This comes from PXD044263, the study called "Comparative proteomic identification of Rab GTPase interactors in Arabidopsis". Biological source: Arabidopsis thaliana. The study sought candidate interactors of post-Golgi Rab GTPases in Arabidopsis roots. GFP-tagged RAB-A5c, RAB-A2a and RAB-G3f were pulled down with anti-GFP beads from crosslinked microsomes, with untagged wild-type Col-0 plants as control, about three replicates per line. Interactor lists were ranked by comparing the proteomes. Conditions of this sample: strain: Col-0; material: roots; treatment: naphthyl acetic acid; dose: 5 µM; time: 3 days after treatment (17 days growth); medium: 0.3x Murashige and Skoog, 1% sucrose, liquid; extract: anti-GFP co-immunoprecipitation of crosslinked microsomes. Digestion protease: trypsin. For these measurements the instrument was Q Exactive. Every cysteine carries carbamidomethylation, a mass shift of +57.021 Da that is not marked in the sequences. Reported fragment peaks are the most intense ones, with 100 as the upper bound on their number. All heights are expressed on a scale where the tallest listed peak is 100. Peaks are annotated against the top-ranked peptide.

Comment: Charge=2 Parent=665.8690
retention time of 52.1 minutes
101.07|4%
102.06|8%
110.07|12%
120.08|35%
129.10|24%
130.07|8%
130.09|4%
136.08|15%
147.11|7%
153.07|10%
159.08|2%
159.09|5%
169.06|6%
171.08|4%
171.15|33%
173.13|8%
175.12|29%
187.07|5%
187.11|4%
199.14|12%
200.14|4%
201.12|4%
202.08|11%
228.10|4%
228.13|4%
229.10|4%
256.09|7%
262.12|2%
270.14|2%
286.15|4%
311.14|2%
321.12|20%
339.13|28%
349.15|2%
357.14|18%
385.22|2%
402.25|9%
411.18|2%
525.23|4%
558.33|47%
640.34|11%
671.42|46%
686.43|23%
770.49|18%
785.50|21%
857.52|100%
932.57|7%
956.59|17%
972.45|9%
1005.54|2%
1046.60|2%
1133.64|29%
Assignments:
| m/z | ion |
|---|---|
| 175.12 | y1 |
| 402.25 | y3 |
| 558.33 | y5 |
| 671.42 | y6 |
| 770.49 | y7 |
| 857.52 | y8 |
| 956.59 | y9 |
| 187.07 | b2 |
| 286.15 | y2-NH3 |
| 385.22 | y3-NH3 |
| 169.06 | b2-H2O |
| 256.09 | b3-H2O |
| 357.14 | b4-H2O |
| 102.06 | a1 |
| 159.08 | a2 |
| 171.15 | internal VV-CO |
| 173.13 | internal TV-CO |
| 187.11 | internal VS |
| 199.14 | internal VV |
| 200.14 | internal VQ-CO |
| 201.12 | internal TV |
| 228.13 | internal VQ |
| 101.07 | immonium Q |
Best match: EGSTVSVIGVVQR - almost certain, 99%
PTMs: none | Molecular formula: C56H99N17O20 | Monoisotopic mass: 1329.7252 Da | Explained intensity: 56% | Cleavages seen: 8 of 12 | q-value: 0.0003 | Precursor neutral mass: 1329.723 Da | Stretches of unproven order: E1-G2, S3-T4, G9-V10, V11-Q12